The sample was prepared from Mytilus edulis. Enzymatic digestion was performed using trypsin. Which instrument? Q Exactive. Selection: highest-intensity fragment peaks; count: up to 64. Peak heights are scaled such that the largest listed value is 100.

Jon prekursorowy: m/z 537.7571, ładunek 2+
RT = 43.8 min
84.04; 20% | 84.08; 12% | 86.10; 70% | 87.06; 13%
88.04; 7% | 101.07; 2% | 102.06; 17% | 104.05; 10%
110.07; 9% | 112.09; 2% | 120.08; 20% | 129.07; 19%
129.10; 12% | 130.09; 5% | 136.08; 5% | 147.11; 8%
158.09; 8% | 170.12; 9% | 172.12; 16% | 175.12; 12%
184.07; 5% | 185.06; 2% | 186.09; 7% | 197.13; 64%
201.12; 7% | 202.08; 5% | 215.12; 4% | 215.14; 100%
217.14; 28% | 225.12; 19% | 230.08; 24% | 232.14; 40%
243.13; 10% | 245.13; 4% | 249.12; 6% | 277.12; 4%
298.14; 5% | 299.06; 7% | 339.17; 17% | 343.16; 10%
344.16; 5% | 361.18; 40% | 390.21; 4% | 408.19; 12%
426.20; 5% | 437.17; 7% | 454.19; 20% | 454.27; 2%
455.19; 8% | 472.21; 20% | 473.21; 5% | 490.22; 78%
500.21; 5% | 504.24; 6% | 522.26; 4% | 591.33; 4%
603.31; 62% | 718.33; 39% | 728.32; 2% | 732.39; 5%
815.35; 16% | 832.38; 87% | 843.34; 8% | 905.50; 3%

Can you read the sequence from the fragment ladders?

The 2+ precursor ion, m/z 537.7571, has neutral mass 1073.500 Da.

y series read C-terminus first; origin at water plus a proton (19.018):
y1 175.12: +156.10 = R
y2 232.14: +57.02 = G
y3 361.18: +129.04 = E
y4 490.22: +129.04 = E
y5 603.31: +113.09 = L/I
y6 718.33: +115.02 = D
y7 832.38: +114.05 = N
Remaining mass between the last y ion and MH+: 242.13 = a gap (could be E + L/I, or K + N, in either order)

Combined: {242.13}NDLEEGR. These steps give only the mass of each gap. Read L as L or I.

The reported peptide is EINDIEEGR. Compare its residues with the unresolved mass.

EI weighs 242.127, for the gap of 242.13.
Calculated mass 1073.499 Da; observed 1073.500 Da.

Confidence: almost certain, 99%
Annotation:
y1: 175.12
y2: 232.14
y3: 361.18
y4: 490.22
y5: 603.31
y6: 718.33
y7: 832.38
b2: 243.13
y1-NH3: 158.09
y3-NH3: 344.16
y4-H2O: 472.21
y7-NH3: 815.35
b2-H2O: 225.12
b3-H2O: 339.17
b4-H2O: 454.19
a1: 102.06
a2: 215.14
int. ND-CO: 202.08
int. ND: 230.08
Imm-E-H2O: 84.04
Imm-L/I: 86.10
Imm-N: 87.06
Imm-D: 88.04
Imm-R-NH3: 112.09